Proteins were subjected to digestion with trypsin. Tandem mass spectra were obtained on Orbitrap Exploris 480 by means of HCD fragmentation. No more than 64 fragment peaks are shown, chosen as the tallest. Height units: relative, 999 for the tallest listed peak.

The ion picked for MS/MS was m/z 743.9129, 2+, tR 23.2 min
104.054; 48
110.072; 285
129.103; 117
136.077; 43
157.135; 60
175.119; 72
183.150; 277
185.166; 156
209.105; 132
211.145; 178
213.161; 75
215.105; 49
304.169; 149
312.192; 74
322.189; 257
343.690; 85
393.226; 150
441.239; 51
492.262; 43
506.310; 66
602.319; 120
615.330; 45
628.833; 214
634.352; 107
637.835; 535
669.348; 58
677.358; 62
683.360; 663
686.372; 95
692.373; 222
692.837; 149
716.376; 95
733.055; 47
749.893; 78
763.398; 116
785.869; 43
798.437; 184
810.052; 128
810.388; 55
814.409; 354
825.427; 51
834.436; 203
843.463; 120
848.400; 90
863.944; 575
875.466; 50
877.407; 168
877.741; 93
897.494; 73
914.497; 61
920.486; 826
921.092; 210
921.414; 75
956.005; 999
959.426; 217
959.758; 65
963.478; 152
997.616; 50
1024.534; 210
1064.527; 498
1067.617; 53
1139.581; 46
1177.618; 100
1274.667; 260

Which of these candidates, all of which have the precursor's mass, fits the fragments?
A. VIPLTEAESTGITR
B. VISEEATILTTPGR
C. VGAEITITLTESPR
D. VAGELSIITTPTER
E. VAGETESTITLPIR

The answer is A, VIPLTEAESTGITR. Matching the b and y ions to the spectrum gives 10 for A, 4 for B, 1 for C, 1 for D and 1 for E.

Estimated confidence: confident, 99%
Labelled peaks:
175.119,y1
634.352,y6
763.398,y7
834.436,y8
963.478,y9
1064.527,y10
1177.618,y11
1274.667,y12
637.835,y12++
213.161,b2
628.833,y12-H2O++
185.166,a2
312.192,int. PLT
441.239,int. PLTE
Further peaks fit a co-eluting peptide: AIHALVEDQVLEVEPGRNSR/3 at m/z 744.73, with b3 322.189, b4 393.226, b5 506.310, y6 686.372